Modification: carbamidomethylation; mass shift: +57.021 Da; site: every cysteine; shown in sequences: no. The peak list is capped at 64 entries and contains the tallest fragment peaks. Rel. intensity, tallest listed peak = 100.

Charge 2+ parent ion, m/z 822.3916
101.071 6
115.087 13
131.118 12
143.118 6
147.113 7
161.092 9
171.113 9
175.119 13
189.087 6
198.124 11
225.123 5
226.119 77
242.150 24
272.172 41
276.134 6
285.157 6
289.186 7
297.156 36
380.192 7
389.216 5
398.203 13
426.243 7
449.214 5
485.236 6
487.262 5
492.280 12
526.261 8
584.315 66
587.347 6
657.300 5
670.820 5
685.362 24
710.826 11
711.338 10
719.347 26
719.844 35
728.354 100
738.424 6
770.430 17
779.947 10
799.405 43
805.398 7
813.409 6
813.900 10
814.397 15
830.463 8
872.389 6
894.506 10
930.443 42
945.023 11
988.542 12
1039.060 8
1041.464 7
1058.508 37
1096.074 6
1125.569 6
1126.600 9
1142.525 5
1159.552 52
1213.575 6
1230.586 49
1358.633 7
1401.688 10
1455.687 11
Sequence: STPQATQMNTPSQPR
Certainty: 0.99
Alternatives: none
Chemical formula: C66H110N22O25S | Calculated mass: 1642.7733 Da | Error: -2.8 ppm | Explained intensity: 67% | Cleavages seen: 11 of 14 | Protein: Eukaryotic translation initiation factor 4 gamma 1 (EIF4G1, Q04637) | Taxon: Homo sapiens | Observed mass: 1642.769 Da
Peaks accounted for: 101.071 (Imm-Q), 161.092 (a(2)), 175.119 (y(1)), 189.087 (b(2)), 198.124 (int PQ-CO), 226.119 (int PQ), 272.172 (y(2)), 297.156 (int PQA), 398.203 (int TPQA), 485.236 (b(5)), 487.262 (y(4)), 526.261 (int PQATQ), 584.315 (y(5)), 657.300 (int PQATQM), 670.820 (y(12)-H2O++), 685.362 (y(6)), 719.347 (y(13)-H2O++), 719.844 (y(13)-NH3++), 728.354 (y(13)++), 799.405 (y(7)), 930.443 (y(8)), 1058.508 (y(9)), 1142.525 (y(10)-NH3), 1159.552 (y(10)), 1230.586 (y(11))

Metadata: Sampled organism(s): Homo sapiens. Sample conditions: strain: MCF7; material: cell line. Which fragmentation method? HCD.